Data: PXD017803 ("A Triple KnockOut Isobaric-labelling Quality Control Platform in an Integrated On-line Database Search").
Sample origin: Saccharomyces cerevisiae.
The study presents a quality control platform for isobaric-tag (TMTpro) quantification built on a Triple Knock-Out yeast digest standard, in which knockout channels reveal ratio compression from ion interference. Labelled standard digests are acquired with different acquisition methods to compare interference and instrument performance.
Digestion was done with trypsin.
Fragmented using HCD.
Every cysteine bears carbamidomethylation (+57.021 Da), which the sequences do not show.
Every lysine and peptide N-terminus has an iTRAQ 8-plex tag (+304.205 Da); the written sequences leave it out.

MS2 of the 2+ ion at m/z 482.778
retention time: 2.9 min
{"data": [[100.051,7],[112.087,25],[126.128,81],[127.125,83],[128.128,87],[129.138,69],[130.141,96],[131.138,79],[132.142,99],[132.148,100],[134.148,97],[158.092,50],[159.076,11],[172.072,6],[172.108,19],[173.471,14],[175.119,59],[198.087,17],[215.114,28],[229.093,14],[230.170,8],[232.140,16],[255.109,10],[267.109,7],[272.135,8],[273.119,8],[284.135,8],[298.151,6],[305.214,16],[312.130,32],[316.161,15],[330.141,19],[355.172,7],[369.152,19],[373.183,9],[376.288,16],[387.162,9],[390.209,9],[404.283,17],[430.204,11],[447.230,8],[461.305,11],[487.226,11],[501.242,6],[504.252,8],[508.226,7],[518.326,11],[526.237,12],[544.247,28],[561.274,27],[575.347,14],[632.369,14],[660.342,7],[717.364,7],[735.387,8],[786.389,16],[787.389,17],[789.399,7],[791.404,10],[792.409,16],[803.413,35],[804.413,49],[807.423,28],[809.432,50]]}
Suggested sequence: VGGGGTGR
Certainty: very strong, 99%
Modifications: only the fixed ones
Formula: C32[13C]7H69N14[15N]O13
Bonds covered: 7 of 7
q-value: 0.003
Measured neutral mass: 963.541 Da
Residues the ladder does not order: none
Ion assignments: {"R-NH3 immonium": 112.087, "y1-NH3": 158.092, "int(GGG)": 172.072, "y1": 175.119, "y2-NH3": 215.114, "int(GGGG)": 229.093, "y2": 232.140, "y7-H2O^2+": 272.135, "int(GGGT)": 273.119, "whole tag": 305.214, "y3-NH3": 316.161, "y4-NH3": 373.183, "a1": 376.288, "y4": 390.209, "b1": 404.283, "y5-NH3": 430.204, "y5": 447.230, "b2": 461.305, "y6-NH3": 487.226, "y6": 504.252, "b3": 518.326, "y7-NH3": 544.247, "y7": 561.274, "b4": 575.347, "b5": 632.369}